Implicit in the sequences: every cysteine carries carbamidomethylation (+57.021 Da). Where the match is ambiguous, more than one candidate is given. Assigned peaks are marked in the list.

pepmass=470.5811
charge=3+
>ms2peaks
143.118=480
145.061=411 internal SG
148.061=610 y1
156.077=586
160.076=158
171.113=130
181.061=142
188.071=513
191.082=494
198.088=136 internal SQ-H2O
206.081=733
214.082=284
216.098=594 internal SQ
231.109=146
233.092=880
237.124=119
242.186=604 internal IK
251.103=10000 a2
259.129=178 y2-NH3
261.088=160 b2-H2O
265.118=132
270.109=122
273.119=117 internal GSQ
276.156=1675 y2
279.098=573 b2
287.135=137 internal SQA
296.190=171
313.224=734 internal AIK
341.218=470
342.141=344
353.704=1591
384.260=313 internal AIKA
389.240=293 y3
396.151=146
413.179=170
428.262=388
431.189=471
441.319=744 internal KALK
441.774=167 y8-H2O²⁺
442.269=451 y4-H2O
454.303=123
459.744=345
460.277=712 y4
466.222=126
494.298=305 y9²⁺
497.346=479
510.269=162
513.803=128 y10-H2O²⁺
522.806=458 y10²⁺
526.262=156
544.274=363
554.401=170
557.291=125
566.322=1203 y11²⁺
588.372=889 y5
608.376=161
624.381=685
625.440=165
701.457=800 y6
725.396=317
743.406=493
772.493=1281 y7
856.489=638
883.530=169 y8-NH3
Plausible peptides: {"DYSGSQAIKALKE": "99%"}
Modified residues: none
Calculated mass: 1408.7198 Da
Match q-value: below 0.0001
Protein: Multifunctional protein CAD (Cad, B2RQC6)
Residues: 413-425
Protein's organism: Mus musculus
Residues whose order the peaks leave open: D1-Y2, S5-Q6

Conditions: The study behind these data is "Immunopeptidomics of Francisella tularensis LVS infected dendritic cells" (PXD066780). The study identifies MHC class II peptides from Francisella tularensis presented by mouse bone marrow-derived dendritic cells infected with the LVS strain or its dsbA deletion mutant, with lipopolysaccharide-stimulated uninfected cells as controls. It also compares the proteomes of in vitro cultured LVS and LVS dsbA mutant bacteria by label-free quantitation. Measurement was carried out with no protease digestion. MS instrument: Q Exactive.